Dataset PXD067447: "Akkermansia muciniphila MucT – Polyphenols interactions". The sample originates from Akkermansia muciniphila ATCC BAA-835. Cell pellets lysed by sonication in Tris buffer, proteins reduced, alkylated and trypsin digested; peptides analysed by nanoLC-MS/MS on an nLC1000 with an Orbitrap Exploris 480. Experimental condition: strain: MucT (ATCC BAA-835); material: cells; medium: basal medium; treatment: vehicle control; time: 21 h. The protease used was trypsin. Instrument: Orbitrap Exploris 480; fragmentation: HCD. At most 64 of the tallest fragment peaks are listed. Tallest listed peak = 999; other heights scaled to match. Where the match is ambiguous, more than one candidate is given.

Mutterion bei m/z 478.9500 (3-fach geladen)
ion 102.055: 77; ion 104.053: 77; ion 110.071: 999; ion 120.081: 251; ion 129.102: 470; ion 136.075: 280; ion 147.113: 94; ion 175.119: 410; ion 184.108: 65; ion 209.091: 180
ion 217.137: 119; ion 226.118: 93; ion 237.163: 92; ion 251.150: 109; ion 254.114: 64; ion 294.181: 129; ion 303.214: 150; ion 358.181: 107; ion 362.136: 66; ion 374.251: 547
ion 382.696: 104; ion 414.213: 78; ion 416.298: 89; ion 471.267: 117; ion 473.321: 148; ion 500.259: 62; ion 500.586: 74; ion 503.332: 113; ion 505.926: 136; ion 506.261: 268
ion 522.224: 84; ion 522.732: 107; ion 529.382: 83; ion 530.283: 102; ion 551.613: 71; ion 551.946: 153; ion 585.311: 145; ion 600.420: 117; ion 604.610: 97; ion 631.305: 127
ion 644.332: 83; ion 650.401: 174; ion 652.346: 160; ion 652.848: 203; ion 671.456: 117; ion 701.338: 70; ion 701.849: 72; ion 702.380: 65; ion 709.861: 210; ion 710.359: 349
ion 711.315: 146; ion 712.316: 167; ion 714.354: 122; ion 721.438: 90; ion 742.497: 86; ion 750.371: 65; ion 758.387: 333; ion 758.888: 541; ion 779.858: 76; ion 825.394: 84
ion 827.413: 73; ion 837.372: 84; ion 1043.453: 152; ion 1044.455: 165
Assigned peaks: [(110.071, "imm H"), (136.075, "imm Y"), (175.119, "y1"), (251.150, "b2"), (303.214, "y2"), (382.696, "b7^2"), (416.298, "y3"), (529.382, "y4"), (530.283, "b5"), (600.420, "y5"), (671.456, "y6"), (742.497, "y7")]
Call: HLHAAYAAAIIKR
Probability: 99%
Formula: C66H107N21O15; Precursor mass error: +1.8 ppm; Share of listed intensity explained: 26%; Bond coverage: 9 of 12; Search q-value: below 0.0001
Likely also present: RGSGINEAFTVRK [z=3] - y1 147.113, b4 358.181, b5 471.267, y4 503.332, b6 585.311, y5 650.401, b7 714.354, y6 721.438